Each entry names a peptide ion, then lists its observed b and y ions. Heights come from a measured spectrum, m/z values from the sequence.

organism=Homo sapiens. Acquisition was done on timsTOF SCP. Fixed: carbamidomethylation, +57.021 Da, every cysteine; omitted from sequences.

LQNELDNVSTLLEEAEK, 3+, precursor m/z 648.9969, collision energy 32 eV
peak 485.235 I=9 b_4; peak 598.320 I=100 b_5; peak 605.278 I=41 y_5; peak 718.362 I=61 y_6; peak 827.389 I=45 b_7; peak 831.446 I=93 y_7;
peak 1019.526 I=69 y_9

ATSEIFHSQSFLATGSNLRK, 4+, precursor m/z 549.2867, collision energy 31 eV
peak 309.190 I=38 y_5^2+; peak 337.701 I=72 y_6^2+; peak 388.225 I=9 y_7^2+; peak 389.167 I=27 b_4; peak 416.298 I=56 y_3; peak 423.743 I=32 y_8^2+;
peak 480.285 I=41 y_9^2+; peak 530.341 I=31 y_4; peak 553.819 I=27 y_10^2+; peak 597.336 I=11 y_11^2+; peak 617.373 I=61 y_5; peak 661.365 I=60 y_12^2+;
peak 674.394 I=100 y_6; peak 674.830 I=76 b_12^2+; peak 710.349 I=20 b_13^2+; peak 775.442 I=68 y_7; peak 846.479 I=28 y_8; peak 873.410 I=61 b_8;
peak 946.463 I=42 b_18^2+; peak 959.563 I=39 y_9; peak 1001.469 I=32 b_9; peak 1088.501 I=17 b_10

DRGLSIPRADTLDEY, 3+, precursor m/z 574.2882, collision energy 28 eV
peak 311.124 I=24 y_2; peak 426.151 I=14 y_3; peak 529.273 I=19 b_5; peak 541.291 I=19 b_10^2+; peak 591.815 I=100 b_11^2+; peak 642.357 I=20 b_6;
peak 648.357 I=61 b_12^2+; peak 705.870 I=72 b_13^2+; peak 770.392 I=54 b_14^2+

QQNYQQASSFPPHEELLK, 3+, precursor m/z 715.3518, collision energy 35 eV
peak 371.167 I=92 b_3; peak 384.716 I=64 y_6^2+; peak 481.769 I=100 y_8^2+; peak 534.231 I=56 b_4; peak 555.303 I=66 y_9^2+; peak 598.819 I=54 y_10^2+;
peak 642.335 I=83 y_11^2+; peak 662.289 I=68 b_5; peak 741.883 I=45 y_13^2+; peak 768.425 I=46 y_6; peak 805.912 I=57 y_14^2+; peak 865.478 I=35 y_7;
peak 962.531 I=66 y_8; peak 1196.631 I=37 y_10

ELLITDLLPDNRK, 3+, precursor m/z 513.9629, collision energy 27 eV
peak 356.218 I=40 b_3; peak 417.257 I=40 y_3; peak 469.302 I=45 b_4; peak 536.293 I=24 y_9^2+; peak 570.350 I=83 b_5; peak 592.835 I=12 y_10^2+;
peak 629.337 I=100 y_5; peak 649.377 I=38 y_11^2+; peak 742.421 I=24 y_6; peak 855.505 I=13 y_7; peak 970.532 I=64 y_8; peak 1071.579 I=22 y_9

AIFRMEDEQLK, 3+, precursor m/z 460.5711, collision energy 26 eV
peak 260.197 I=54 y_2; peak 388.255 I=54 y_3; peak 517.298 I=57 y_4; peak 524.758 I=73 y_8^2+; peak 598.292 I=100 y_9^2+; peak 617.300 I=31 b_10^2+;
peak 632.325 I=50 y_5; peak 654.834 I=78 y_10^2+; peak 761.368 I=26 y_6; peak 892.408 I=10 y_7; peak 992.451 I=30 b_8; peak 1048.509 I=32 y_8